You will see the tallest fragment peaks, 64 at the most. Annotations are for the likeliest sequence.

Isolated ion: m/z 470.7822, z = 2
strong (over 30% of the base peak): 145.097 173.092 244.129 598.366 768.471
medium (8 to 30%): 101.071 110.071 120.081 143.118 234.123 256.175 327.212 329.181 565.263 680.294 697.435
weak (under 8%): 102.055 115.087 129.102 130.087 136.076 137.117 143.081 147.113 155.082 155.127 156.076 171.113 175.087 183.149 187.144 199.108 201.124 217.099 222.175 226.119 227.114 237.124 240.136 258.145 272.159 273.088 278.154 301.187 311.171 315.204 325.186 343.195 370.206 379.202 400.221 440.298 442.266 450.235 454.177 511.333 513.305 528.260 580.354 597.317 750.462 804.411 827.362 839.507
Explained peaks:
115.087	AA-CO internal
137.117	y1-H2O+
143.081	AA internal
143.118	AV-CO internal
145.097	a2+
155.082	b2-H2O+
155.127	y1+
171.113	AV internal
173.092	b2+
226.119	b3-H2O+
240.136	AVS-H2O internal
244.129	b3+
256.175	y2+
258.145	AVS internal
272.159	SAI internal
315.204	a4+
325.186	b4-H2O+
327.212	y3+
329.181	AAVS internal
343.195	b4+
440.298	y4+
511.333	y5+
580.354	y6-H2O+
598.366	y6+
697.435	y7+
750.462	y8-H2O+
768.471	y8+
839.507	y9+
Leading candidate: TAAVSAIATK(+8.01) (very high)
Chemical formula: C34[13C]6H73N9[15N]2O14
Precursor mass error: +1.9 ppm
Explained intensity: 71%
Cleavages seen: 9 of 9
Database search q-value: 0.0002
Protein: Ketimine reductase mu-crystallin (CRYM, Q14894)
Position in protein: 120-129
Organism: Homo sapiens
Neutral mass: 939.550 Da

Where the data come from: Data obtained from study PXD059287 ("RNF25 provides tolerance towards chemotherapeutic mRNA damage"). Organism: Homo sapiens. The study asks how cells tolerate RNA damage caused by the chemotherapeutic nucleoside analogue azacytidine, and identifies RNF25 as a resistance factor and GCN1/GCN2 as mediators of the integrated stress response. Triple-SILAC-labelled HAP1 cells of different genotypes (control AAVS, RNF25, GCN1 or GCN2 knockout) were treated with cytidine or azacytidine for 4 hours. Labels were pooled, and ubiquitylome (diGly) and phosphoproteome enrichments were analysed. Peptides were produced with trypsin as the protease. Spectra were acquired by HCD fragmentation; the instrument was Q Exactive Plus.